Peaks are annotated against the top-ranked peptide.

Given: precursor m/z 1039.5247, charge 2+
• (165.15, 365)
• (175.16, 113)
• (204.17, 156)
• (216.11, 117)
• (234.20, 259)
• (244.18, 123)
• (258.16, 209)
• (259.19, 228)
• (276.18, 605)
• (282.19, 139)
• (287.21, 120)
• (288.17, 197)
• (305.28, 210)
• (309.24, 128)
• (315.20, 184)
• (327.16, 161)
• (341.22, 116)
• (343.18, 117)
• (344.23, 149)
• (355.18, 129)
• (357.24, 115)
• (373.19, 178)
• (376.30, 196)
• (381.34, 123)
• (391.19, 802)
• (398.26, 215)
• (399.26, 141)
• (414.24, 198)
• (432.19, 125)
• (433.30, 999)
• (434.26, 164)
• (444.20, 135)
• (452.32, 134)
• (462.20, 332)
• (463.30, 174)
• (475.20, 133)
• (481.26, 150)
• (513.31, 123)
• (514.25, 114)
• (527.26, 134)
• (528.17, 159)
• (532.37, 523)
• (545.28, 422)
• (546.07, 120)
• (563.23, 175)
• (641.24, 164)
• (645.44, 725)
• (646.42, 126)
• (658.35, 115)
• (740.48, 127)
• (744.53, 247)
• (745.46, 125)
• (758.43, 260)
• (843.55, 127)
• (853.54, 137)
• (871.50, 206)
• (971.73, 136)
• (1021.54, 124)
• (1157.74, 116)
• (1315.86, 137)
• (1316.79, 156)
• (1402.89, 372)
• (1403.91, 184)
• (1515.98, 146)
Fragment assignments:
| m/z | ion |
|---|---|
| 234.20 | y2+ +SK |
| 305.28 | y3+ +A |
| 376.30 | y4+ +A |
| 433.30 | y5+ +G |
| 532.37 | y6+ +V |
| 645.44 | y7+ +L |
| 744.53 | y8+ +V |
| 843.55 | y9+ +V |
| 971.73 | y10+ +Q |
| 1157.74 | y12+ +GE |
| 1315.86 | y14+ +GT |
| 1402.89 | y15+ +S |
| 1515.98 | y16+ +I |
| 758.43 | y16++ |
| 276.18 | b2+ +M[Oxidation]Q |
| 391.19 | b3+ +D |
| 462.20 | b4+ +A |
| 563.23 | b5+ +T |
| 287.21 | y3-H2O+ |
| 288.17 | y3-NH3+ |
| 258.16 | b2-H2O+ |
| 259.19 | b2-NH3+ |
| 373.19 | b3-H2O+ |
| 444.20 | b4-H2O+ |
| 545.28 | b5-H2O+ |
| 658.35 | b6-H2O+ |
| 646.42 | y7+ iso1 |
| 1403.91 | y15+ iso1 |
Top candidate: M[Oxidation]QDATISGTGEQVVLVGAASK, 0.99
Elemental formula: C86H148N24O33S; Neutral mass: 2077.035 Da; Residues whose order the peaks leave open: M1-Q2, G8-T9, G10-E11, S20-K21

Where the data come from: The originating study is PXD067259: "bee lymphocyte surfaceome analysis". The sample derives from Apis mellifera. enzyme=trypsin. Peptides were fragmented with HCD and the spectra were recorded on Orbitrap Exploris 240. MS2 resolution: low (0.5 m/z tolerance).